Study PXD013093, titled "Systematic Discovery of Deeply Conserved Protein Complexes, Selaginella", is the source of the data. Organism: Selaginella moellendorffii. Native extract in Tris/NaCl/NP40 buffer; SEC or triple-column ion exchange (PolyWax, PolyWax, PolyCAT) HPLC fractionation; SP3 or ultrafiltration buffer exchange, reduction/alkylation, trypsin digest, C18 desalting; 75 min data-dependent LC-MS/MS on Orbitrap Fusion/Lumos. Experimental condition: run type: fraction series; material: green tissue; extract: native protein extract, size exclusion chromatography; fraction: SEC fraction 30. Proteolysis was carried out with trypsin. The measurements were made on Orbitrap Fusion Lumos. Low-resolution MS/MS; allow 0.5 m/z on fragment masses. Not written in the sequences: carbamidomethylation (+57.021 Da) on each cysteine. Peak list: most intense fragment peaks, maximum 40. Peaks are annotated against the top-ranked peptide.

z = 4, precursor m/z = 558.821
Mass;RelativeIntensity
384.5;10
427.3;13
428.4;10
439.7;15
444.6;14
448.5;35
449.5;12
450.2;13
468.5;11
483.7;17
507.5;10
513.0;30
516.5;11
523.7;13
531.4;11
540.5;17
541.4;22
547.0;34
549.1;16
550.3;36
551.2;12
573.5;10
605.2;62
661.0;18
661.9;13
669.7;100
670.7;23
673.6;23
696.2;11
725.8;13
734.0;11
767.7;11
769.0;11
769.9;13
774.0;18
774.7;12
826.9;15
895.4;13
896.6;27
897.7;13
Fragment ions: 573.5 -> y5, 896.6 -> y8, 669.7 -> y12^2, 769.0 -> y14^2, 895.4 -> b8, 448.5 -> b8^2, 774.0 -> b14^2, 427.3 -> y4-NH3, 450.2 -> b4-H2O, 605.2 -> y11^2 or b11^2, 696.2 -> b6 or b19^3, 897.7 -> y8+i
Possible sequences:
1) SKHDLDAQEALKPLIEIALK, 99%
PTMs: none; Theoretical neutral mass: 2231.2525 Da; Bonds covered: 5 of 19; From protein: phosphoglucomutase (alpha-D-glucose-1,6-bisphosphate-dependent) (SELMODRAFT_81154, D8R0Q3); Residues: 531-550